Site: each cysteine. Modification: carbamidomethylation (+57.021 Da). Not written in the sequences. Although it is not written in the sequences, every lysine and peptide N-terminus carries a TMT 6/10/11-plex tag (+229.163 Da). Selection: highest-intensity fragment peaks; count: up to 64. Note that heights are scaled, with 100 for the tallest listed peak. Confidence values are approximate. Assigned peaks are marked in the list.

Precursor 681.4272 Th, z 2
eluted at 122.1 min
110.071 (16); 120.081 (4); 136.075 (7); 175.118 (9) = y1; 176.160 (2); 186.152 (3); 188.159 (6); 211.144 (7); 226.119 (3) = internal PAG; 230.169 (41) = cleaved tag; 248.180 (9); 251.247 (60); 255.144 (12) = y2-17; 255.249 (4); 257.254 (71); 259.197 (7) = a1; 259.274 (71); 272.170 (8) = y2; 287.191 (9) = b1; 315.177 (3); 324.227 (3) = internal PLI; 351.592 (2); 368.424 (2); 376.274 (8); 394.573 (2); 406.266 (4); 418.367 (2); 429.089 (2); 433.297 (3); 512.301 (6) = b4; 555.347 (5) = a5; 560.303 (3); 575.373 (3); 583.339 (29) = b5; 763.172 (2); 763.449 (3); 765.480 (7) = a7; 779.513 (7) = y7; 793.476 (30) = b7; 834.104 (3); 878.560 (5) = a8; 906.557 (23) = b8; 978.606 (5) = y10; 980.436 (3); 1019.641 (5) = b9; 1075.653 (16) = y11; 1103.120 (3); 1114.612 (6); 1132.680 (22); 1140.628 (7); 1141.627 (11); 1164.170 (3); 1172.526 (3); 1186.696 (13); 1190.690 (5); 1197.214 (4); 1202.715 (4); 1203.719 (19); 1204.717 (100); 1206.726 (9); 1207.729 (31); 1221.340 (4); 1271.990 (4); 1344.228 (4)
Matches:
1) GPAGAPLILAPR, probability 0.99
Modified residues: only the fixed ones | Monoisotopic mass: 1360.8394 Da | Mass error: +0.4 ppm | Intensity explained: 29% | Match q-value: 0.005 | Protein: Protein quaking (MGAL_10B065331, A0A8B6ERZ5) | Location: 340-351 | Peptide ends: one end was not made by the enzyme

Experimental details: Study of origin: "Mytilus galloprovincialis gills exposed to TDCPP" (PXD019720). The sample under study is from Mytilus galloprovincialis. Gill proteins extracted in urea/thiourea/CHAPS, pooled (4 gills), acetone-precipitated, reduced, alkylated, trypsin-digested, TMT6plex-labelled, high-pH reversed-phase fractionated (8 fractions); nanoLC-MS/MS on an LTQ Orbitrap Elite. Sample conditions: run type: fraction series; material: gills; mixed conditions: control, solvent control (acetone) and TDCPP 10 µg/L at 7 and 28 days; extract: high pH reversed-phase peptide fraction; fraction: fraction 7. The peptides result from digestion with trypsin. The instrument was LTQ Orbitrap Elite.